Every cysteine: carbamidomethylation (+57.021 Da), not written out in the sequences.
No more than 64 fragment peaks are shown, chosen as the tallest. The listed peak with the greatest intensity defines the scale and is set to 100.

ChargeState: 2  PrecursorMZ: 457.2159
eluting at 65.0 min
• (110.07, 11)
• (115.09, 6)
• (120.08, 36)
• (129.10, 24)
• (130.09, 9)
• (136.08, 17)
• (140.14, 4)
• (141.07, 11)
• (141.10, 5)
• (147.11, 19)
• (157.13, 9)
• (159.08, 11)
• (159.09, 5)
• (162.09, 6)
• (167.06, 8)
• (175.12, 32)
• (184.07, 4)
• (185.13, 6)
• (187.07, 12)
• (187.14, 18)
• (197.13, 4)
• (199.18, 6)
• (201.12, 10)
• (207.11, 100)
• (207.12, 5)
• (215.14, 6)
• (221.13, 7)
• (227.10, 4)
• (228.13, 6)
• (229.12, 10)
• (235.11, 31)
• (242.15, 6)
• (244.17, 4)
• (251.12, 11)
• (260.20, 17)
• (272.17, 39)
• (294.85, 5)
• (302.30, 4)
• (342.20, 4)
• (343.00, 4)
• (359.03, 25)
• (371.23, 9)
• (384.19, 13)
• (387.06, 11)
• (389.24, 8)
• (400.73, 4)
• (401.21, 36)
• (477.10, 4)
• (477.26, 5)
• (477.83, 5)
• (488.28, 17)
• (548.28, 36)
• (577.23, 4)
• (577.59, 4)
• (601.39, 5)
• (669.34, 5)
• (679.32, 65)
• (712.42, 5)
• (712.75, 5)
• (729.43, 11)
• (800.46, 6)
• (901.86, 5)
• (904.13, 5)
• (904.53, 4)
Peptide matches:
* SFMFPER - probable
Modifications: none | Elemental formula: C42H60N10O11S | Calculated monoisotopic mass: 912.4164 Da | Precursor error: +1.0 ppm | Share of listed intensity explained: 42% | Bond coverage: 4 of 6 | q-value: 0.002 | Observed mass: 912.417 Da | Order not shown by the fragments: S1-F2, P5-E6
Labelled peaks: immonium F = 120.08 | y1 = 175.12 | a2 = 207.11 | internal-PE = 227.10 | b2 = 235.11 | y3-NH3 = 384.19 | y3 = 401.21 | y4 = 548.28 | y5 = 679.32

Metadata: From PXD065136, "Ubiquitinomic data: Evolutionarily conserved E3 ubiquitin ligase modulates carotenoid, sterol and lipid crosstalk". The biological material was derived from Phaffia rhodozyma. The study asks how the E3 ubiquitin ligase PTR1 regulates carotenoid, sterol and lipid metabolism in the astaxanthin-producing yeast Xanthophyllomyces dendrorhous. Ubiquitinated peptides from wild-type strain CBS 6938 cells were compared with those from a PTR1-disrupted mutant. Recorded for this sample: strain: CBS 6938; material: cells; time: 12 h culture; extract: K-ε-GG ubiquitin remnant peptide enrichment. Enzyme: trypsin. Fragmentation by HCD; spectra measured on Q Exactive HF-X.